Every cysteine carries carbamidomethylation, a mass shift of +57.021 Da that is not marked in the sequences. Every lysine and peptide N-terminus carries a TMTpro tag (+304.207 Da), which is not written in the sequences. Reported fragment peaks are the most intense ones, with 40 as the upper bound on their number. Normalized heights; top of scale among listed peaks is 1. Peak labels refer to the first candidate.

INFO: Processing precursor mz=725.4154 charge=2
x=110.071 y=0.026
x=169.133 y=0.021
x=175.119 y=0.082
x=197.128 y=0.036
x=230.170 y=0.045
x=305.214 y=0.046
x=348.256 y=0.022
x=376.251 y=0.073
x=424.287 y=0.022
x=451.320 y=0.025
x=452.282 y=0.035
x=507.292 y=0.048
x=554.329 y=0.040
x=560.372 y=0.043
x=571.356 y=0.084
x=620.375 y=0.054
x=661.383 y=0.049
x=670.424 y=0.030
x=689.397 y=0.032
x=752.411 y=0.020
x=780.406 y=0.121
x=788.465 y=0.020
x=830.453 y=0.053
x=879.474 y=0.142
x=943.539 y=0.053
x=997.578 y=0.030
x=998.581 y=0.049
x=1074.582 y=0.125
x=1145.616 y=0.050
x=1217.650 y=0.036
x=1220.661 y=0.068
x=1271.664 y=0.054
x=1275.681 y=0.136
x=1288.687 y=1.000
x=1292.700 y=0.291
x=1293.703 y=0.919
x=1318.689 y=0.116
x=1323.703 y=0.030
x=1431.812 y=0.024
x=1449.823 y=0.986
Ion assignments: y1 = 175.119; cleaved tag = 305.214; a1 = 348.256; b1 = 376.251; b2 = 507.292; y5-NH3 = 554.329; y5 = 571.356; b3 = 620.375; y6 = 670.424; a4 = 752.411; b4 = 780.406; y7 = 830.453; b5 = 879.474; y8 = 943.539; y9 = 1074.582; p = 1449.823
Peptide: AMLCVPVISR
Estimated probability: 99%
Other candidates: none
Mods: only the fixed ones; Chemical formula: C57[13C]7H113N15[15N]2O16S2; Precursor error: -0.4 ppm; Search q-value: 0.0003; Protein match: cGMP-dependent 3',5'-cyclic phosphodiesterase (Pde2a, Q01062); Protein positions: 317-326; Precursor neutral mass: 1448.816 Da; Stretches of unproven order: P6-S9

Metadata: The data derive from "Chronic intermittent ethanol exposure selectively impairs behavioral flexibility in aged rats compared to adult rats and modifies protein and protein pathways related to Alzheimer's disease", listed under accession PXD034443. Taxon: Rattus norvegicus. Proteins were subjected to digestion with trypsin. Instrument of acquisition: Q Exactive HF.